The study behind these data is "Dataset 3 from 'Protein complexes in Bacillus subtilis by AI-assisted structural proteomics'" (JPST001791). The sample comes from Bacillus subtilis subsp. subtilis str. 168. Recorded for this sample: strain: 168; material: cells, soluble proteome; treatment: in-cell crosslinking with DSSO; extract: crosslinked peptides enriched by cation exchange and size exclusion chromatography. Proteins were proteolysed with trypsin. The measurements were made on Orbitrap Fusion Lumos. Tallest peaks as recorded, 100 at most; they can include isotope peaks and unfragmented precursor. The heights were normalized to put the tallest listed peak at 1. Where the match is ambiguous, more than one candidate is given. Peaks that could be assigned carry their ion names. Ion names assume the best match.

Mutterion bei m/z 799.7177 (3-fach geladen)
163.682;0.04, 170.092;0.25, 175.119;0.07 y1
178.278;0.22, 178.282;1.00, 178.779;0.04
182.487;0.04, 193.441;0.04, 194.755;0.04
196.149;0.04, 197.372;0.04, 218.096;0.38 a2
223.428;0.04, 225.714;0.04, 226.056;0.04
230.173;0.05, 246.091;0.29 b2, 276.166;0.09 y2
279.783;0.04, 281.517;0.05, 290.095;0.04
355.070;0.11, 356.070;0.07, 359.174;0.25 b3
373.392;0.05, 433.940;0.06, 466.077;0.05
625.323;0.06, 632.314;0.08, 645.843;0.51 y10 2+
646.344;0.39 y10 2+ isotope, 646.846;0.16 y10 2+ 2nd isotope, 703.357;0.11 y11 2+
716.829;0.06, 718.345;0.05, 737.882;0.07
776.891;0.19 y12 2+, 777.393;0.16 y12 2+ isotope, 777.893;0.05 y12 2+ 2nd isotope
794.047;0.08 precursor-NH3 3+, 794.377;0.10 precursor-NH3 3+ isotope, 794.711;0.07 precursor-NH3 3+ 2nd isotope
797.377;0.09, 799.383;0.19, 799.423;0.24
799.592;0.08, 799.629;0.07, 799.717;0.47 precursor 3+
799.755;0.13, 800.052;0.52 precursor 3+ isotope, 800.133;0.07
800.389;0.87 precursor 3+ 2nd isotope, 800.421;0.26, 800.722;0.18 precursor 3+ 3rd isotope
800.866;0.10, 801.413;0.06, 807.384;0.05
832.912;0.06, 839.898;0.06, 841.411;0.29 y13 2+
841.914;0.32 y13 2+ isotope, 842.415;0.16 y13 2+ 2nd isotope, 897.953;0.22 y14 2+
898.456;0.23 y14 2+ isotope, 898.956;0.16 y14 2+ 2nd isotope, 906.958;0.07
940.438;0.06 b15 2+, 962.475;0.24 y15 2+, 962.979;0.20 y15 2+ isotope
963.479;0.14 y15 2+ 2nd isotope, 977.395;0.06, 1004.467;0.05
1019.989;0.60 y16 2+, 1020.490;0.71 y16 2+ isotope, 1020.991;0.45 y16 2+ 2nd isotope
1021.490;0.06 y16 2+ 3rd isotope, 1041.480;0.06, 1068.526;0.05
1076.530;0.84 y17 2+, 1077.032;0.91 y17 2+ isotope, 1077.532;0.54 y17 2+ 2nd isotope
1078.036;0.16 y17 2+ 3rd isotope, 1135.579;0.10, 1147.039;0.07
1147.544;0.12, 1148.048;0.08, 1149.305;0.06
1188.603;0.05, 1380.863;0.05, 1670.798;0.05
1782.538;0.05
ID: NMLDELEFDPERLNYIETR (prob. 99%)
Modifications: none; Formula: C104H161N27O36S; Mass error: -0.2 ppm; Matched intensity: 69%; Cleavages seen: 11 of 18; Order not shown by the fragments: N1-M2, P10-Y15, I16-E17